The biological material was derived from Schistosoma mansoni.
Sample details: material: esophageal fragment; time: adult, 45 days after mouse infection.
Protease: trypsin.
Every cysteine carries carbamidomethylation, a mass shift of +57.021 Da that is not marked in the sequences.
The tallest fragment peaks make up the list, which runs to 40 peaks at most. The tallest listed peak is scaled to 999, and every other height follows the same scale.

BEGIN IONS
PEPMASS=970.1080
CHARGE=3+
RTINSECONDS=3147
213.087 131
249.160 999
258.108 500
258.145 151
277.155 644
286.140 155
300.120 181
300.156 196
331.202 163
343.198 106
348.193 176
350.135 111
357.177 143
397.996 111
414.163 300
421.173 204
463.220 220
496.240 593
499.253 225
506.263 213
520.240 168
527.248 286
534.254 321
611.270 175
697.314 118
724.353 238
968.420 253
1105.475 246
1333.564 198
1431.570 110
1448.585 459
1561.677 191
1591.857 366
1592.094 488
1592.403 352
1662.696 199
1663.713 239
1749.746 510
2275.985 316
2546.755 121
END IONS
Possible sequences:
1. YLADAVPDSNLSTIN[Deamidated]NNHEDIDGYEK: 90%
Molecular formula: C124H186N32O49
Theoretical neutral mass: 2907.3046 Da
Explained intensity: 78%
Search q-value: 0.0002
Protein: Beta'-coat protein (A0A3Q0KCM5)
Position in protein: 496-521
Taxon: Schistosoma mansoni
Order taken from the database: Y1-L2, P7-L11, E19-D20, G23-K26
Peak assignments: int. PD at 213.087, a(2) at 249.160, int. ADA at 258.108, y(2)-H2O at 258.145, b(2) at 277.155, int. DAV at 286.140, int. PDS at 300.120, int. LAD at 300.156, b(3) at 348.193, int. GYE at 350.135, int. ADAV at 357.177, int. PDSN at 414.163, b(4) at 463.220, y(4) at 496.240, a(5) at 506.263, int. PDSNL at 527.248, b(5) at 534.254, y(5) at 611.270, y(6) at 724.353, y(8) at 968.420, y(9) at 1105.475, y(11) at 1333.564, y(12)-NH3 at 1431.570, y(12) at 1448.585, y(13) at 1561.677, y(14) at 1662.696, y(14) isotope at 1663.713, y(15) at 1749.746, y(20) at 2275.985